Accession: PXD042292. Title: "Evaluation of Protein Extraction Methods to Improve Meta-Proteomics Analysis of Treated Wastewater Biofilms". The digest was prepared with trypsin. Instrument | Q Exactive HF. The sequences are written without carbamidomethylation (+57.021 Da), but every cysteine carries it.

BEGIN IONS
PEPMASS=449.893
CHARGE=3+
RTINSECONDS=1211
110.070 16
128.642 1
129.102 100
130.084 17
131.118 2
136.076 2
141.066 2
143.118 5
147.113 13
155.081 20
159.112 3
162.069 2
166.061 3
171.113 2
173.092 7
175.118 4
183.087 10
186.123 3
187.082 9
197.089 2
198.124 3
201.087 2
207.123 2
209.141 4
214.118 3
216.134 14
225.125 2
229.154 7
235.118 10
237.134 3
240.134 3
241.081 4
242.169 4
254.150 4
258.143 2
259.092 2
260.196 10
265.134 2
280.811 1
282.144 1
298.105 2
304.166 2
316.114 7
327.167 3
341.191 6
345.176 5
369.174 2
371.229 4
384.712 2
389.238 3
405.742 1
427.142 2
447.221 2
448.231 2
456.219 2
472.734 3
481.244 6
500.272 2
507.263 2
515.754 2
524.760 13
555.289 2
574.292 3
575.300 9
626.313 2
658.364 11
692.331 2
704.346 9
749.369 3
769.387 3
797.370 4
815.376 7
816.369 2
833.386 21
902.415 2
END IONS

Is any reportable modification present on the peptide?
No reportable modification.

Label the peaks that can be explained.
y1 (147.11), y2 (260.20), y3 (389.24), y5 (575.30), y6 (704.35), y7 (833.39), y8^2+ (481.24), y9^2+ (524.76), y10^2+ (574.29), b2 (201.09), b5^2+ (258.14), y1-18 (129.10), y1-17 (130.08), y3-18 (371.23), y4-18 (500.27), y7-18 (815.38), y8-17^2+ (472.73), y9-18^2+ (515.75), b3-18 (282.14), b4-18 (369.17), b6-18 (626.31), a2 (173.09), internal-EEG (316.11), internal-SKE-18 (327.17), internal-SKE (345.18)

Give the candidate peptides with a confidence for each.
- EAVSKEEGEELK: 99%